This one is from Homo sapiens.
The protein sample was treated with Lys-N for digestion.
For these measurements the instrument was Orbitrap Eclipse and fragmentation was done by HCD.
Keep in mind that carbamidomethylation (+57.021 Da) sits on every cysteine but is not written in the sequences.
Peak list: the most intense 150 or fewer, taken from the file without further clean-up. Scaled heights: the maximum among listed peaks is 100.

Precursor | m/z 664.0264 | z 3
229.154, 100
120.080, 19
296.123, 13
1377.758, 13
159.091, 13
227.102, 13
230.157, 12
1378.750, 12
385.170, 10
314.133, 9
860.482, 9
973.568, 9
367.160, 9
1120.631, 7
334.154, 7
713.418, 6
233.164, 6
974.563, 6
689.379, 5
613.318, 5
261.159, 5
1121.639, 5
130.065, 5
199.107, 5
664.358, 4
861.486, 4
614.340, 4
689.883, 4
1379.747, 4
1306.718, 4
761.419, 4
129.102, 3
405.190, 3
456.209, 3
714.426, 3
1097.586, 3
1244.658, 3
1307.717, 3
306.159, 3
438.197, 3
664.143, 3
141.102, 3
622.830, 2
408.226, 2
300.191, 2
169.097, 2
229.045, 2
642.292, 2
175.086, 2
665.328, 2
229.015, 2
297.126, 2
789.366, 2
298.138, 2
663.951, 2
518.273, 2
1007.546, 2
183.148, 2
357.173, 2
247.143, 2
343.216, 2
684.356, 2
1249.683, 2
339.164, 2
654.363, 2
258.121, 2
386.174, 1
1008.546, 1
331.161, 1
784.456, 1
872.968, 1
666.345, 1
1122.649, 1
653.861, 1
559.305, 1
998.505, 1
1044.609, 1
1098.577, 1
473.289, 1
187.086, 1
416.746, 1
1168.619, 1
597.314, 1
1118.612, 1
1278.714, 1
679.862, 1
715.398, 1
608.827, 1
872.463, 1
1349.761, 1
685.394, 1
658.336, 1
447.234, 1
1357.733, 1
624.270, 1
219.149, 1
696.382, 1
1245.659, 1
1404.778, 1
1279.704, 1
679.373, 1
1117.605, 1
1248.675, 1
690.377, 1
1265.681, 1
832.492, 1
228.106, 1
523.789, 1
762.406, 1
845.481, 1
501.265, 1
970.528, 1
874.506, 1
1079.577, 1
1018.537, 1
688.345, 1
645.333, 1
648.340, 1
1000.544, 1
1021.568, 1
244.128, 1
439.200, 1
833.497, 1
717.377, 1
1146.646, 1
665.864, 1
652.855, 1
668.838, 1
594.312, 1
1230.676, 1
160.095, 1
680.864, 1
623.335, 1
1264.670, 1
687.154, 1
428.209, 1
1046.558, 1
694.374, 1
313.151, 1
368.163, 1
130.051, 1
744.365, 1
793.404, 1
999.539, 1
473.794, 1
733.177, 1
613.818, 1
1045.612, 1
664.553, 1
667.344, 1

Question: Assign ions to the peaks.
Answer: y2 229.154; y3 300.191; y6 613.318; y7 684.356; b2^2 129.102; b4 501.265; b6 713.418; b7 860.482; b8 973.568; b9 1120.631; b10 1306.718; b10^2 653.861; b11 1377.758; b11^2 689.379; y7-18 666.345; b15-18^2 872.463; a7 832.492; a10 1278.714; a11 1349.761; internal AP-28 141.102; internal AP 169.097; internal PE-28 199.107; internal VF-28 219.149; internal PE 227.102; internal FI-28 233.164; internal VF 247.143; internal WA 258.121; internal FI 261.159; internal PES-18 296.123; internal APE 298.138; internal FW-28 306.159; internal PES 314.133; internal FW 334.154; internal APES 385.170; internal FWA 405.190; internal FIF 408.226; internal IFW 447.234; internal IFWA 518.273; Imm-F 120.080; Imm-W 159.091; Imm-W iso1 160.095; internal PE iso1 228.106; y2 iso1 230.157; internal PES-18 iso1 297.126; internal APES iso1 386.174; b10^2 iso1 654.363; y7-18 iso1 667.344; b11^2 iso1 689.883; b6 iso1 714.426; a7 iso1 833.497; b7 iso1 861.486; b15-18^2 iso1 872.968; b9 iso1 1121.639; b9 iso2 1122.649; b10 iso1 1307.717; b11 iso1 1378.750; b11 iso2 1379.747

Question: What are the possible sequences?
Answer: {"KKEDLVFIFWAPESAPL": "99%"}

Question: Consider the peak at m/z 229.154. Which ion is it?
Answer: m/z 229.154 is due to y2, that is, the last 2 residues (PL), charge 1+.

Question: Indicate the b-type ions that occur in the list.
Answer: b2, b4, b6, b7, b8, b9, b10 and b11.

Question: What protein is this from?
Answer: Cofilin-1 (CFL1, P23528), residues 95 to 111; it is shared, with other genes numbering 1.

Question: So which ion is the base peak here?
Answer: m/z 229.154: y2, the last 2 residues (PL), charge 1+.